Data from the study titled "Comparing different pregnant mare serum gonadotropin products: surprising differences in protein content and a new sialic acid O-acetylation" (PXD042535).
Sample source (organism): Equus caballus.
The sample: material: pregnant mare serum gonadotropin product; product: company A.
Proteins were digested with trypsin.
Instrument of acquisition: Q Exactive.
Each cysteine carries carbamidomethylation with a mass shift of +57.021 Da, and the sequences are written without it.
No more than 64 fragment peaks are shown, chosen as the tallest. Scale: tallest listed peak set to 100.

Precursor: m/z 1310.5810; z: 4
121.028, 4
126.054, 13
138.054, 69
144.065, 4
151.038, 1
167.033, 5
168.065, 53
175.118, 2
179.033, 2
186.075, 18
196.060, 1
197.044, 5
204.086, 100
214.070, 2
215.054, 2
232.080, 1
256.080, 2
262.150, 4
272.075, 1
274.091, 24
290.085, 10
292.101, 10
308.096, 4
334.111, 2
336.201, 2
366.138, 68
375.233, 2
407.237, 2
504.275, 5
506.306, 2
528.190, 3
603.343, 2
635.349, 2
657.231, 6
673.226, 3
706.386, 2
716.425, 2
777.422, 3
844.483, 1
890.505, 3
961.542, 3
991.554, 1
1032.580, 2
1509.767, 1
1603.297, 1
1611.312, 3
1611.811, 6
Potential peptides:
  VVHAVEAALAAFNAQNN[Glycan:HexNAc4Hex5NeuAc1NeuGc1]GSYFQLVEISR 90%
Modified residues: an N-glycan of composition HexNAc4Hex5NeuAc1NeuGc1 on N17
Molecular formula: C219H344N44O103
Precursor mass error: -1.6 ppm
Intensity explained: 90%
Cleavages seen: 17 of 27
Protein match: Alpha-2-HS-glycoprotein (AHSG, A0A5F5Q0V8)
Protein positions: 159-186
Species: Equus caballus
Observed mass: 5238.295 Da
Residues whose order the peaks leave open: V1-H3, F12-Y20
Assignments: 138.054 (ox HexNAc fragment); 144.065 (ox HexNAc fragment); 168.065 (ox HexNAc-2H2O); 175.118 (y1+); 186.075 (ox HexNAc-H2O); 204.086 (ox HexNAc); 262.150 (y2+); 274.091 (ox NeuAc-H2O); 290.085 (ox NeuGc-H2O); 292.101 (ox NeuAc); 308.096 (ox NeuGc); 336.201 (b3+); 366.138 (ox HexHexNAc); 375.233 (y3+); 407.237 (b4+); 504.275 (y4+); 506.306 (b5+); 528.190 (ox Hex2HexNAc); 603.343 (y5+); 635.349 (b6+); 657.231 (ox HexHexNAcNeuAc); 706.386 (b7+); 716.425 (y6+); 777.422 (b8+); 844.483 (y7+); 890.505 (b9+); 961.542 (b10+); 991.554 (y8+); 1032.580 (b11+); 1509.767 (Y0++); 1611.312 (Y1++); 1611.811 (Y1++ isotope)